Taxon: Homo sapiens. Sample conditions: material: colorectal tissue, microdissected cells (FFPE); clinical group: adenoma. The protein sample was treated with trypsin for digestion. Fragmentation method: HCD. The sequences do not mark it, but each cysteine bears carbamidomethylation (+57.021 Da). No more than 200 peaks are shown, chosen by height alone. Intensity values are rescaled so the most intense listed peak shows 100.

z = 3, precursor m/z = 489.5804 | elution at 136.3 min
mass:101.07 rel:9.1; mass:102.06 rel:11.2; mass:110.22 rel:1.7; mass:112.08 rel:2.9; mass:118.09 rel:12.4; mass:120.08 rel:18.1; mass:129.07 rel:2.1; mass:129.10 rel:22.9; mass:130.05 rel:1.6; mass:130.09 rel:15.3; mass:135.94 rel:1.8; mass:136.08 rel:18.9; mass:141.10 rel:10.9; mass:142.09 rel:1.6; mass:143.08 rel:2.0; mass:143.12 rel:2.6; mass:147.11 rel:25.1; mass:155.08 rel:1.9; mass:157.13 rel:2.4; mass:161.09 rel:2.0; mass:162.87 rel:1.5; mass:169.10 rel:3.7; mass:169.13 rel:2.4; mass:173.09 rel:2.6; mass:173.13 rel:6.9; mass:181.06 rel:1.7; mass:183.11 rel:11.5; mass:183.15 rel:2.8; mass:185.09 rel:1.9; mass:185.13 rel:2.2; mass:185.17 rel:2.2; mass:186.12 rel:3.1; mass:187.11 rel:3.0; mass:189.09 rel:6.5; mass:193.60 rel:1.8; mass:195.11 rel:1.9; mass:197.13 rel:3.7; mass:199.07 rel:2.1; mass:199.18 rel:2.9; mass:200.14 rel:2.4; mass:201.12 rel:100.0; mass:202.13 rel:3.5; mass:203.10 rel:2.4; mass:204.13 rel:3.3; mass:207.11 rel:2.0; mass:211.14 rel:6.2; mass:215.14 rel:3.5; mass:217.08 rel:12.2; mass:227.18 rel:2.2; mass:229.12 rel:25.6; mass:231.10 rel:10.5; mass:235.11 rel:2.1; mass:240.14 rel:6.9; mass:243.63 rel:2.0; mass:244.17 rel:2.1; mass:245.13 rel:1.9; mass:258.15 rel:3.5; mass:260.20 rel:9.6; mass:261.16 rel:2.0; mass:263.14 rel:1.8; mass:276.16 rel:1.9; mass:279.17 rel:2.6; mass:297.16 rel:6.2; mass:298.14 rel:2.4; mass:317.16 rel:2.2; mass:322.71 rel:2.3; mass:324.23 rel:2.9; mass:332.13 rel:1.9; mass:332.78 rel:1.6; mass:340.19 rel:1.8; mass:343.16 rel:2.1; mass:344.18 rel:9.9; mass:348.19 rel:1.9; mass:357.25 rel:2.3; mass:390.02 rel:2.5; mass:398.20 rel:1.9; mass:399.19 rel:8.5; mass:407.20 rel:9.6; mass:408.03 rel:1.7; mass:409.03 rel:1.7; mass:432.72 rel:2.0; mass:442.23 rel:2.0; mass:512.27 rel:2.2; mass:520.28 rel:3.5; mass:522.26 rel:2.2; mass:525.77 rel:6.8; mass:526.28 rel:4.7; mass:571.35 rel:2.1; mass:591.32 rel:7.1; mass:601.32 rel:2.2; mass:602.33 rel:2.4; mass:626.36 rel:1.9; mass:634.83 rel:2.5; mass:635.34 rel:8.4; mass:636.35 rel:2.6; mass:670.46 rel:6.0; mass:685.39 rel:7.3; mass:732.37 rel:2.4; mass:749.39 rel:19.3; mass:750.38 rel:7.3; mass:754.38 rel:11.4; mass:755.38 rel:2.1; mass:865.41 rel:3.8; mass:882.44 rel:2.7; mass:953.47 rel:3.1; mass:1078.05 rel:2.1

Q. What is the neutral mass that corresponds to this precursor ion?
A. From (m/z − 1.00728) × 3 we get 1465.719 Da.

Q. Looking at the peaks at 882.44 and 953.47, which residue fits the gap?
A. Gap of 71.03 observed, consistent with residue mass 71.04 for alanine (A).

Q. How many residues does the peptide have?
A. 13 amino acid residues.

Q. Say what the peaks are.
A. {"147.11": "y1", "276.16": "y2", "407.20": "y3", "520.28": "y4", "591.32": "y5", "754.38": "y6", "882.44": "y7", "953.47": "y8", "525.77": "y9^2", "229.12": "b2", "129.10": "y1-H2O", "130.09": "y1-NH3", "258.15": "y2-H2O", "865.41": "y7-NH3", "432.72": "y7-H2O^2", "298.14": "b3-H2O", "399.19": "b4-H2O", "201.12": "a2", "141.10": "int(PA-CO)", "157.13": "int(AL-CO)", "161.09": "int(ST-CO)", "169.10": "int(PA)", "185.13": "int(AL)", "189.09": "int(ST)", "207.11": "int(YA-CO)", "235.11": "int(YA)", "245.13": "int(LM)", "297.16": "int(PAQ)", "348.19": "int(YAL)", "398.20": "int(TPAQ)", "101.07": "imm(Q)", "102.06": "imm(E)", "136.08": "imm(Y)", "202.13": "a2 iso1", "755.38": "y6 iso1"}

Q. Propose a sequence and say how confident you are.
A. DLSTPAQYALMEK (prob. 99%)

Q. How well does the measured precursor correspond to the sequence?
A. With a calculated m/z of 489.5780, the error comes to +4.8 ppm.

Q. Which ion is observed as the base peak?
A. The ion a2 gives the peak at m/z 201.12; it corresponds to the first 2 residues (DL), charge 1+, minus CO.